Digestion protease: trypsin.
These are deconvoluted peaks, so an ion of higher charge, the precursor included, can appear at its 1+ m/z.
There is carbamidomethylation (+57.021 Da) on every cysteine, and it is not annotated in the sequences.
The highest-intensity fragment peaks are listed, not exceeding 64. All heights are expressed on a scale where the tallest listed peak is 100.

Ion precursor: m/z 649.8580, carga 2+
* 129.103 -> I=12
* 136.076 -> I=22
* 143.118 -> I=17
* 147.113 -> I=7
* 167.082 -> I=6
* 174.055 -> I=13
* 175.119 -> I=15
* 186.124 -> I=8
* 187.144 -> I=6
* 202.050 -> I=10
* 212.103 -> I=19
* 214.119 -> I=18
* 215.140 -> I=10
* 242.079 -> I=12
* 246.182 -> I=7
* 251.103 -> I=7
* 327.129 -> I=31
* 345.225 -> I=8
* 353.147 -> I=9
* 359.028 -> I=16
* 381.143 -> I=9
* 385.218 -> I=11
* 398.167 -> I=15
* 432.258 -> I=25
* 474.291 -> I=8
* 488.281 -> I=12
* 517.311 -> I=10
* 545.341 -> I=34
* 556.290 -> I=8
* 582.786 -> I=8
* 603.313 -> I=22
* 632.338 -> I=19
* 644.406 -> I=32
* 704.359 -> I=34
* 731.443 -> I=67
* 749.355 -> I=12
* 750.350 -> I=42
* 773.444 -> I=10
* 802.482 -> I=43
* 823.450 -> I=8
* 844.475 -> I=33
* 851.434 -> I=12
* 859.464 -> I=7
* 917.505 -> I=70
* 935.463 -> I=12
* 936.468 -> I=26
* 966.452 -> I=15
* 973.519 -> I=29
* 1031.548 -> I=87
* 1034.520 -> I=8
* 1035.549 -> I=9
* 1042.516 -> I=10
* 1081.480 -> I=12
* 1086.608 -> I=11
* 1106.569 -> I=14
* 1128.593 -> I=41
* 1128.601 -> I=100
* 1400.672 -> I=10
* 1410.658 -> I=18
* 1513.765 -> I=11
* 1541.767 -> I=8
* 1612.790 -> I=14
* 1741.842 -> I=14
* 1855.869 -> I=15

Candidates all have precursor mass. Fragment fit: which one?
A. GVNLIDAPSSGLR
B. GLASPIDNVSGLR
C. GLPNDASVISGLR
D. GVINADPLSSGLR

Option: C; peptide: GLPNDASVISGLR. Matched b and y ions per candidate: 3 for A, 4 for B, 10 for C and 3 for D.

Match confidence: 0.99
Fragment matches: 143.12 = a2; 175.12 = y1; 212.10 = PN internal; 327.13 = PND internal; 345.23 = y3; 398.17 = PNDA internal; 432.26 = y4; 545.34 = y5; 556.29 = y11-NH3²⁺; 644.41 = y6; 731.44 = y7; 802.48 = y8; 917.51 = y9; 1031.55 = y10; 1128.60 = y11